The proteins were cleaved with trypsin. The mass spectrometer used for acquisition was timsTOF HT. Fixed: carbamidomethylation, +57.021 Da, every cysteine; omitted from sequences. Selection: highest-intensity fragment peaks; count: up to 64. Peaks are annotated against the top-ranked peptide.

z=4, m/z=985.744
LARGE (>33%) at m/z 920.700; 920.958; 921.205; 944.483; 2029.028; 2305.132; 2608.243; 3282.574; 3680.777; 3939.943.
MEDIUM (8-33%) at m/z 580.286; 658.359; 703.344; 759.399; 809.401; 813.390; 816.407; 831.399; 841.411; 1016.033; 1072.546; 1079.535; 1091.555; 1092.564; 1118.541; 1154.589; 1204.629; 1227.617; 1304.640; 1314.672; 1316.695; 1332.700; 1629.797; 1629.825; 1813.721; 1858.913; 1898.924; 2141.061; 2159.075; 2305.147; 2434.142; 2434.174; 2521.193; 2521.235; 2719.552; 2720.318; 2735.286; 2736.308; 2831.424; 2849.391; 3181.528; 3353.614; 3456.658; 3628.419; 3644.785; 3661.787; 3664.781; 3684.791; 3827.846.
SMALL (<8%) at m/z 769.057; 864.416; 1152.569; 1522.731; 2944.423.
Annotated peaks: y17+ (1858.913) | y19+ (2029.028) | y20++ (1079.535) | y21+ (2305.132) | y21+++ (769.057) | y22+ (2434.174) | y23+ (2521.193) | y24+ (2608.243) | y24++ (1304.640) | y25+ (2736.308) | y26+ (2849.391) | y29+ (3181.528) | y30+ (3282.574) | y31+ (3353.614) | y31+++ (1118.541) | y34++++ (920.700) | b6+ (658.359) | b7+ (759.399) | b10+ (1091.555) | b11+ (1204.629) | b12+ (1332.700) | y10-NH3+ (1072.546) | y17-H2O++ (920.958) | y20-NH3+ (2141.061) | y26-H2O+ (2831.424) | y34-H2O+ (3661.787) | b12-H2O+ (1314.672) | prec+ (3939.943) | b10+ isotope (1092.564)
Sequence: LFPQTATGFQLQSSEFEGLDLEAGHFTEGKEPTTVK (90%)
Elemental formula: C177H267N43O59
Calculated monoisotopic mass: 3938.9214 Da
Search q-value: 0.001
Residues whose order the peaks leave open: L1-F2, P3-T5, G8-Q10, G18-L19, D20-K36